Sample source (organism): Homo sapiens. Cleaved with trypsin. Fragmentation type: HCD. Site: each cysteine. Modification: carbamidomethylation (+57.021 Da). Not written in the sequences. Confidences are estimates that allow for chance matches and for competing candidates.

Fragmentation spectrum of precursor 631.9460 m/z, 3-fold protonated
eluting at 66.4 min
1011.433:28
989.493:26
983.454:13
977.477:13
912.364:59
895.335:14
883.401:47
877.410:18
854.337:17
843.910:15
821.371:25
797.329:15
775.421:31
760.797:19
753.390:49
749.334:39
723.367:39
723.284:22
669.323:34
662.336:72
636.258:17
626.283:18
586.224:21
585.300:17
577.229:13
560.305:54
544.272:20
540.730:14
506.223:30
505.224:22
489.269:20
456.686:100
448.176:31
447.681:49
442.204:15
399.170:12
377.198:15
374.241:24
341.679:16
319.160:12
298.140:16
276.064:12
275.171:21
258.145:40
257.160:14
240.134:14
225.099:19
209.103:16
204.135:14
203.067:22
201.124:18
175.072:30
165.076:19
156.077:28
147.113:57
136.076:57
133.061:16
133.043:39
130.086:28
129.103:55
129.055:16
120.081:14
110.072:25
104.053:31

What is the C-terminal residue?
Lysine, written K.

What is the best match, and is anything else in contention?
DHMREAGDVCYADVQK
Certainty: confident

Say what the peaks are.
m/z 104.053: M immonium
m/z 110.072: H immonium
m/z 129.103: y1-H2O
m/z 130.086: y1-NH3
m/z 133.043: C(cam) immonium
m/z 136.076: Y immonium
m/z 147.113: y1
m/z 225.099: a2
m/z 257.160: y2-H2O
m/z 258.145: y2-NH3
m/z 275.171: y2
m/z 374.241: y3
m/z 399.170: b7++
m/z 442.204: y7++
m/z 447.681: b8-H2O++
m/z 448.176: b8-NH3++
m/z 456.686: b8++
m/z 489.269: y4
m/z 506.223: b9++
m/z 540.730: y9-NH3++
m/z 560.305: y5
m/z 577.229: b10-H2O++
m/z 723.284: b6-NH3
m/z 723.367: y6
m/z 760.797: b13++
m/z 797.329: b7
m/z 821.371: y14++
m/z 883.401: y7
m/z 895.335: b8-NH3
m/z 912.364: b8
m/z 1011.433: b9

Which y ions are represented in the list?
y1, y2, y3, y4, y5, y6, y7 and y14.

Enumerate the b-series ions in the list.
b7, b8, b9 and b13.